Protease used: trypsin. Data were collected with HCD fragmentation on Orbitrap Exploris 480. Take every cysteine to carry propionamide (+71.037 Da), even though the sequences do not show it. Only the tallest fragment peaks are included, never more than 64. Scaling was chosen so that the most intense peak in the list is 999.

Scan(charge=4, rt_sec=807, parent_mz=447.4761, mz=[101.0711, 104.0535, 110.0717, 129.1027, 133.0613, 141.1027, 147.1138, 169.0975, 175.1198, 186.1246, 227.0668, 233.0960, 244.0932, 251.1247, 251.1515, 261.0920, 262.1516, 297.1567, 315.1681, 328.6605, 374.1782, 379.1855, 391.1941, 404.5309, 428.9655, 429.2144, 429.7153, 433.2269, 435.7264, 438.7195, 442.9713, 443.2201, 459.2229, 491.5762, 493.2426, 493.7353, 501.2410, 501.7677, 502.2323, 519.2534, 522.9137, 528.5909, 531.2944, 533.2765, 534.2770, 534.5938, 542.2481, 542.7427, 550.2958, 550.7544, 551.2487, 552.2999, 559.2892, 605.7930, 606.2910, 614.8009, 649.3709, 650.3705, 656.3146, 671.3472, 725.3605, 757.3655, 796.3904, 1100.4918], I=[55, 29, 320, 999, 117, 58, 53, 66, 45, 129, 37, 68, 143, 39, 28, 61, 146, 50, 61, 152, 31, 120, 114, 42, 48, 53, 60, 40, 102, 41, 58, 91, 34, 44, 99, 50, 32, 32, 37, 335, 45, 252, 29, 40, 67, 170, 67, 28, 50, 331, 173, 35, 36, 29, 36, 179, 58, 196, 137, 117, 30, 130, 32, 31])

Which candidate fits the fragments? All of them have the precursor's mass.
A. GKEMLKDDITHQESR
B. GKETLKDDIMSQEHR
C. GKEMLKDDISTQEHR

Best fit: A

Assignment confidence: 99%
Peak annotations: imm. Q at 101.0711, imm. M at 104.0535, imm. H at 110.0717, b2-17 at 169.0975, y1 at 175.1198, b2 at 186.1246, EM-28 internal at 233.0960, y4-18^2 at 251.1247, EM internal at 261.0920, y2 at 262.1516, b3-18 at 297.1567, b3 at 315.1681, y5^2 at 328.6605, EML internal at 374.1782, y6^2 at 379.1855, y3 at 391.1941, y7^2 at 435.7264, parent-18^4 at 442.9713, parent-17^4 at 443.2201, b8^2 at 459.2229, y12^3 at 491.5762, y8^2 at 493.2426, y4-18 at 501.2410, y4-17 at 502.2323, y4 at 519.2534, a5 at 531.2944, y13^3 at 534.5938, y9-17^2 at 542.2481, y9^2 at 550.7544, b5 at 559.2892, y10-18^2 at 605.7930, y10-17^2 at 606.2910, y10^2 at 614.8009, y5 at 656.3146, y11^2 at 671.3472, y6 at 757.3655, y9 at 1100.4918